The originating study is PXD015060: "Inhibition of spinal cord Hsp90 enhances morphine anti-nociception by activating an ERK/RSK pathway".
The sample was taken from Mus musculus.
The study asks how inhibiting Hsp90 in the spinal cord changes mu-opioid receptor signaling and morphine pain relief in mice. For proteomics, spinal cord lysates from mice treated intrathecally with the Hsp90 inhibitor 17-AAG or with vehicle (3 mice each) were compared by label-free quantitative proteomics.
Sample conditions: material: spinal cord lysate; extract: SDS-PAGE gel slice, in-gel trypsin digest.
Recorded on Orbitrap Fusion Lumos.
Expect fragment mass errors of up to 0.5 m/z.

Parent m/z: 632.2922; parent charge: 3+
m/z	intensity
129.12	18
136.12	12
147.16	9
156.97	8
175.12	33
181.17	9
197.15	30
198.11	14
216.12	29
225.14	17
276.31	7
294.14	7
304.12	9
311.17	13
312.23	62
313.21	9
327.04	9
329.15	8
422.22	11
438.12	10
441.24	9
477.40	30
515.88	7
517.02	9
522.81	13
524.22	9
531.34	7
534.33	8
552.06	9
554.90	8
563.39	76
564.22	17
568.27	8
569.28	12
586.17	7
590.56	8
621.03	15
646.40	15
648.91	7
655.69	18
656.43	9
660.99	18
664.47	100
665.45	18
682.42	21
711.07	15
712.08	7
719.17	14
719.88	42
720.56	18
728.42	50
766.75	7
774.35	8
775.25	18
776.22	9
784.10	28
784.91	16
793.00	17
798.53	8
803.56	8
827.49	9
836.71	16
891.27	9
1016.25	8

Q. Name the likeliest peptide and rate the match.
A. (-nh3)-QLSQQSDGDRDLQEHR (prob. 99%)

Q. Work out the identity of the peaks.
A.
175.12,y1
197.15,a2
225.14,b2
312.23,y2 or b3
422.22,b4-H2O
441.24,y3
477.40,y7++
563.39,y9++
568.27,b5
569.28,y4
621.03,y10++
664.47,y11++
682.42,y5
827.49,b8

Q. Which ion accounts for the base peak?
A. m/z 664.47 represents y11++, namely the last 11 residues (SDGDRDLQEHR), charge 2+.